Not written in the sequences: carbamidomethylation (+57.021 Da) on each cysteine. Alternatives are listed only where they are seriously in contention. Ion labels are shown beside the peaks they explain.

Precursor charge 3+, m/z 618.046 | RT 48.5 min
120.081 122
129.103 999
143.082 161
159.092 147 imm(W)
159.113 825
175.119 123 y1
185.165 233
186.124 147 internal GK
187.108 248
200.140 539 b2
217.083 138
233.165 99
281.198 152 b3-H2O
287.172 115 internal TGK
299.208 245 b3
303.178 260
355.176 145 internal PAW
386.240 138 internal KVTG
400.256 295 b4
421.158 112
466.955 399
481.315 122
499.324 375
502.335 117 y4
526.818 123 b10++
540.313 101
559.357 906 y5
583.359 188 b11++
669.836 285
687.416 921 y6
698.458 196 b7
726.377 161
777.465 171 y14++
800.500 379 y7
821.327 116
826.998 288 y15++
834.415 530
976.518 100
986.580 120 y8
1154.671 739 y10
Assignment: AKVTGKIPAWLQGTLLR - 0.99
Chemical formula: C86H146N24O21
Theoretical neutral mass: 1851.1094 Da
From protein: Beta,beta-carotene 15,15'-dioxygenase (BCO1, Q9HAY6)
Protein positions: 18-34
Organism: Homo sapiens
Precursor neutral mass: 1851.116 Da
Residues whose order the peaks leave open: A1-K2, G5-I7, P8-A9, T14-L16

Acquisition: Organism of origin: Homo sapiens. The digest was prepared with trypsin. Which fragmentation method? HCD.